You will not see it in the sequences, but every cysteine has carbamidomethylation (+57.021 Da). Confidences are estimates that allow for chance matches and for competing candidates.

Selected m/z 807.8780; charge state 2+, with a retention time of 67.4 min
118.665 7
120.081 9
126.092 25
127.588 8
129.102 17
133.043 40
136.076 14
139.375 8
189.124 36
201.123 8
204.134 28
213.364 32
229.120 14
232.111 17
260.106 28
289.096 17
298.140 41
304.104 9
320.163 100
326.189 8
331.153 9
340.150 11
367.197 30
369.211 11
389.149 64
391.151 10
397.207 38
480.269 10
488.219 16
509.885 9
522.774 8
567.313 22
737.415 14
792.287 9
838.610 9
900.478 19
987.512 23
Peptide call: (pyro)-QEVCQSYK(ac)SLYGK
Confidence: 99%
Mods: cyclisation to pyroglutamate on the N-terminus and acetylation on K8 | Elemental formula: C71H107N17O24S | Precursor error: +1.2 ppm | Measured neutral mass: 1613.741 Da | Residues whose order the peaks leave open: Q1-V3, C4-Q5, S9-L10, G12-K13
Annotated peaks: 126.092 [imm K(ac)-NH3], 129.102 [y1-H2O], 133.043 [imm C(cam)], 136.076 [imm Y], 204.134 [y2], 340.150 [b3], 367.197 [y3], 369.211 [y6(2+)], 389.149 [internal EVC], 567.313 [y5], 737.415 [y6], 900.478 [y7], 987.512 [y8]

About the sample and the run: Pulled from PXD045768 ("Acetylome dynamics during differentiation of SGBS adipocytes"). Source organism: Homo sapiens. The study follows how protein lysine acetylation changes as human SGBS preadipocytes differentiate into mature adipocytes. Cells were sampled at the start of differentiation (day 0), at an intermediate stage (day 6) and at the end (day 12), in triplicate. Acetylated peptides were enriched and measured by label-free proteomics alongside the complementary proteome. Conditions of this sample: strain: SGBS; material: differentiating adipocytes (cells); treatment: adipogenic differentiation; extract: acetyl-lysine immunoaffinity enriched peptides. Protein digestion was performed with trypsin. The mass spectrometer used for acquisition was Q Exactive HF.